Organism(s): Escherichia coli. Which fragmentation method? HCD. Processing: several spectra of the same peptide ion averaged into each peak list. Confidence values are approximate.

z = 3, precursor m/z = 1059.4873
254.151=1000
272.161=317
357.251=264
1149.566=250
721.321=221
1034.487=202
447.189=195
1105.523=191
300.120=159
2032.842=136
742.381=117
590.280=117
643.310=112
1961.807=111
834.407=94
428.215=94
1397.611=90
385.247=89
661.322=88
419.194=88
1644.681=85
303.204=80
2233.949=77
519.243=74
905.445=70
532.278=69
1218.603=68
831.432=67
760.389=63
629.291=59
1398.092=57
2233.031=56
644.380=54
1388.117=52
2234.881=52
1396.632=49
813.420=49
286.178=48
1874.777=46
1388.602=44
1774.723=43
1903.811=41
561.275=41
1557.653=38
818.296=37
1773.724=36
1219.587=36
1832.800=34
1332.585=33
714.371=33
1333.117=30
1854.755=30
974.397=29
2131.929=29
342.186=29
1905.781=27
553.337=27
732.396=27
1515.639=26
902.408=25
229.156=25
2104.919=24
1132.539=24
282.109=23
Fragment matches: 519.24 is y4+, 590.28 is y5+, 721.32 is y6+, 834.41 is y7+, 905.45 is y8+, 1149.57 is y10+, 1557.65 is y11+, 1644.68 is y12+, 1773.72 is y13+, 1874.78 is y14+, 1961.81 is y15+, 2032.84 is y16+, 2131.93 is y17+, 1396.63 is y23++, 272.16 is b3+, 385.25 is b4+, 831.43 is b8+, 1132.54 is y10-NH3+, 1388.12 is y23-NH3++, 254.15 is b3-H2O+, 813.42 is b8-H2O+, 357.25 is a4+, 282.11 is internal PSD-H2O, 286.18 is internal TAI, 300.12 is internal PSD, 447.19 is internal PSDF, 661.32 is internal PSDFIT, 1388.60 is y23-NH3++ M+1, 1774.72 is y13+ M+1
Match: VTAIPSDFITVASTESC(gsh)PFAIMANEEK (0.99)
Modified residues: glutathionylation on C17
Molecular formula: C136H214N32O49S3
Intensity explained: 65%
Cleavages seen: 16 of 26
Source protein: GMP synthase [glutamine-hydrolyzing] (guaA, P04079)
Order not shown by the fragments: V1-A3, P5-F8, I9-T10, P18-F19, N24-K27